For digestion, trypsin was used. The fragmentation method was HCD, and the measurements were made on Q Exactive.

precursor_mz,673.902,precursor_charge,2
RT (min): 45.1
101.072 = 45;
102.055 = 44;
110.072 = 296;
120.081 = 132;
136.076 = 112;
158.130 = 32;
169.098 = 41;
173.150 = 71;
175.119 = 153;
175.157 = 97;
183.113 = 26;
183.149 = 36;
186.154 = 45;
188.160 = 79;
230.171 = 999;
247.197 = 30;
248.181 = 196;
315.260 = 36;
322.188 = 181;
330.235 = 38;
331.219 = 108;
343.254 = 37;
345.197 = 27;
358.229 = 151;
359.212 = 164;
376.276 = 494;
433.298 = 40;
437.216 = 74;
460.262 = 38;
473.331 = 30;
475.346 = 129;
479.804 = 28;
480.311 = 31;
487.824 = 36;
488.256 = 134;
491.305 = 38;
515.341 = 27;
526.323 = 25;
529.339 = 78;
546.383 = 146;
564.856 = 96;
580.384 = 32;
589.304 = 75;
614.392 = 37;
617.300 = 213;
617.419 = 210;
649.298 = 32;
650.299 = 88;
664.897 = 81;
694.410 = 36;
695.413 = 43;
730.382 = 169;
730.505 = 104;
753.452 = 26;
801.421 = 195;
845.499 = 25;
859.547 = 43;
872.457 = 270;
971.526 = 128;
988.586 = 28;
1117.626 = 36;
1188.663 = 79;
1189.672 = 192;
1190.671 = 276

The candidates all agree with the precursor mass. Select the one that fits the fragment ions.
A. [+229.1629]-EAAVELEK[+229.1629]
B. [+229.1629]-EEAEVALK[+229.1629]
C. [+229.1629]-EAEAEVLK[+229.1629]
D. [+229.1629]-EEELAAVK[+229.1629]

Option D, [+229.1629]-EEELAAVK[+229.1629]. b and y ions matched: 4 for A, 7 for B, 4 for C and 14 for D.

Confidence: near certain
Ion assignments: [(102.055, "Imm-E"), (230.171, "tag ion"), (331.219, "a1"), (359.212, "b1"), (376.276, "y1"), (460.262, "a2"), (475.346, "y2"), (488.256, "b2"), (546.383, "y3"), (589.304, "a3"), (617.300, "b3"), (617.419, "y4"), (664.897, "precursor-H2O++"), (730.382, "b4"), (730.505, "y5"), (801.421, "b5"), (859.547, "y6"), (872.457, "b6"), (971.526, "b7"), (988.586, "y7")]